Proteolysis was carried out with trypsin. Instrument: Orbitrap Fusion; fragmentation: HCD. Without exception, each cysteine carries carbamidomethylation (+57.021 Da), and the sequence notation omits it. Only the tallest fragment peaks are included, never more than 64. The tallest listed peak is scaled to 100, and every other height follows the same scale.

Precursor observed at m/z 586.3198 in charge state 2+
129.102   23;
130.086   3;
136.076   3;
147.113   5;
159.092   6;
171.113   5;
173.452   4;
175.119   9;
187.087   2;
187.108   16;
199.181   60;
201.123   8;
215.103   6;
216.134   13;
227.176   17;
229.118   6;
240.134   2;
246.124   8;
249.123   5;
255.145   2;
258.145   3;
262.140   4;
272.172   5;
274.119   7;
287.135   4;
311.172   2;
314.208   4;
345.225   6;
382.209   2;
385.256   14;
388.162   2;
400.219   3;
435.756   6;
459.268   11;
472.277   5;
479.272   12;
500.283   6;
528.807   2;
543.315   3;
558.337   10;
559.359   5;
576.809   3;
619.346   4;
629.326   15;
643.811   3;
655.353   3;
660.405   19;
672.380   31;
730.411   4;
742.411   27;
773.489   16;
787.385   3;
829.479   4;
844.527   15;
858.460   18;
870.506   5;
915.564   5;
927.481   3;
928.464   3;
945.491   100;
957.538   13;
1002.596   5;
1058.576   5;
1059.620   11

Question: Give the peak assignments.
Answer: {"175.119": "y(1)", "187.108": "a(2)", "215.103": "b(2)", "255.145": "y(2)-NH3", "272.172": "y(2)", "385.256": "y(3)", "435.756": "y(7) 2+", "479.272": "y(8) 2+", "500.283": "y(4)", "528.807": "y(9) 2+", "543.315": "b(5)", "629.326": "y(5)", "742.411": "y(6)", "787.385": "b(7)", "870.506": "y(7)", "957.538": "y(8)"}

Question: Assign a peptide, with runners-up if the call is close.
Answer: DVSKLEDLPR
Match confidence: 0.99
Alternative assignments: none found

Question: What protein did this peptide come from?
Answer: L-asparagine amidohydrolase (ansA, A0AA86AQI4, Sulfurospirillum multivorans), residues 226 to 235.